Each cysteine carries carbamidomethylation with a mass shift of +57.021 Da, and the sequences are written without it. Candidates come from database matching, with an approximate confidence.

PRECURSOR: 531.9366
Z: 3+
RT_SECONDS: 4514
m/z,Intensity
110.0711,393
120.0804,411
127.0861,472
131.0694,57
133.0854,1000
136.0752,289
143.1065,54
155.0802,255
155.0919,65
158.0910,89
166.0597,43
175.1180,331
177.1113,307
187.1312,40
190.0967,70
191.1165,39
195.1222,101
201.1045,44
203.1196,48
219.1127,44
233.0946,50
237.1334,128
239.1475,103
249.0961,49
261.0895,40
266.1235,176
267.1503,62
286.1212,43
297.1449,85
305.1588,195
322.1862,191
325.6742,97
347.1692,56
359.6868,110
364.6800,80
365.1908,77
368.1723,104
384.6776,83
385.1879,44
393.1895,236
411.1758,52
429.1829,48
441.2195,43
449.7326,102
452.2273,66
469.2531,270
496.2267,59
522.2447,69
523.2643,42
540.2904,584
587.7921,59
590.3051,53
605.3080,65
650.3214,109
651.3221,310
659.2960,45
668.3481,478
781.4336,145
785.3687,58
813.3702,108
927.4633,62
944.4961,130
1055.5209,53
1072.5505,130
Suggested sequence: GPMVHQYLQAFFR
Assignment confidence: 99%
Molecular formula: C75H108N20O17S
Bonds covered: 11 of 12
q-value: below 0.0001
From protein: Iron-sulfur cluster carrier protein (mrp, A0A0K2GD16)
Measured neutral mass: 1592.788 Da
Residues the ladder does not order: G1-P2
Fragment annotation: 175.1180 y1+ | 322.1862 y2+ | 469.2531 y3+ | 540.2904 y4+ | 668.3481 y5+ | 781.4336 y6+ | 944.4961 y7+ | 1072.5505 y8+ | 605.3080 y9++ | 155.0802 b2+ | 286.1212 b3+ | 385.1879 b4+ | 522.2447 b5+ | 813.3702 b7+ | 158.0910 y1-NH3+ | 305.1588 y2-NH3+ | 452.2273 y3-NH3+ | 523.2643 y4-NH3+ | 651.3221 y5-NH3+ | 927.4633 y7-NH3+ | 1055.5209 y8-NH3+ | 127.0861 a2+ | 785.3687 a7+ | 191.1165 internal AF-CO | 219.1127 internal AF | 237.1334 internal VH | 266.1235 internal HQ | 347.1692 internal QAF | 365.1908 internal VHQ | 368.1723 internal MVH | 429.1829 internal HQY | 110.0711 Imm-H | 120.0804 Imm-F | 136.0752 Imm-Y

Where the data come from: Species: Nitrospira moscoviensis. Sample details: run type: fraction series; strain: M-1; genome: NZ_CP011801.1; material: cells; medium: NOB mineral salts medium with nitrite; setting: membrane bioreactor, steady state; extract: soluble protein fraction, high pH reversed-phase fractionated; fraction: high pH fraction 8. The enzyme used for digestion was trypsin. Analysis was carried out on Q Exactive.